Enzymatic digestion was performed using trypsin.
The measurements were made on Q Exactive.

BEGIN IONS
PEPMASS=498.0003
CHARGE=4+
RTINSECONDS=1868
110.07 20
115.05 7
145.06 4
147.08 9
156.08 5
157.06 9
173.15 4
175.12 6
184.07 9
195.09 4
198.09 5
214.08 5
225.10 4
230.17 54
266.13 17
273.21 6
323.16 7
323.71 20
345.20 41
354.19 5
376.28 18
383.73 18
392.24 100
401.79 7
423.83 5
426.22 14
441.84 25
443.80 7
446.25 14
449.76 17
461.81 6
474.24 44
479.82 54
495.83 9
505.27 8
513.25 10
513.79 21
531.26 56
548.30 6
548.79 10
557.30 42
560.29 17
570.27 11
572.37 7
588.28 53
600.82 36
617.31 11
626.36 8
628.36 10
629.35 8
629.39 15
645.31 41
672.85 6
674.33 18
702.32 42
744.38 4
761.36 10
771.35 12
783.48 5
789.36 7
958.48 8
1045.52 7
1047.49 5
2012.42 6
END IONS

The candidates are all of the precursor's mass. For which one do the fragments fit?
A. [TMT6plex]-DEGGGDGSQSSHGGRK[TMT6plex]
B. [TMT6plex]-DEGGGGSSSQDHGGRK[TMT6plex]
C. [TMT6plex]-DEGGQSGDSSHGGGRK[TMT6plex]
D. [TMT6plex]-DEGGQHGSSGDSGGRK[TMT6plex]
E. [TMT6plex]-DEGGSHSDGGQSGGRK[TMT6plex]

Answer: B
Matching b and y ions: 10 for A, 16 for B, 6 for C, 6 for D and 6 for E.

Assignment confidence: 99%
Ion assignments:
m/z 110.07: immonium H
m/z 115.05: int. GG
m/z 145.06: int. GS
m/z 195.09: int. HG
m/z 230.17: cleaved tag
m/z 323.71: y4++
m/z 345.20: b1
m/z 376.28: y1
m/z 383.73: y5-NH3++
m/z 392.24: y5++
m/z 446.25: a2
m/z 449.76: y6++
m/z 474.24: b2
m/z 505.27: y7-NH3++
m/z 513.25: b3-H2O
m/z 513.79: y7++
m/z 531.26: b3
m/z 548.30: y8-H2O++
m/z 548.79: y8-NH3++
m/z 557.30: y8++
m/z 560.29: a4
m/z 570.27: b4-H2O
m/z 572.37: y3-NH3
m/z 588.28: b4
m/z 600.82: y9++
m/z 617.31: a5
m/z 629.39: y4-NH3
m/z 645.31: b5
m/z 672.85: y11++
m/z 674.33: a6
m/z 702.32: b6
m/z 761.36: a7
m/z 771.35: b7-H2O
m/z 783.48: y5
m/z 789.36: b7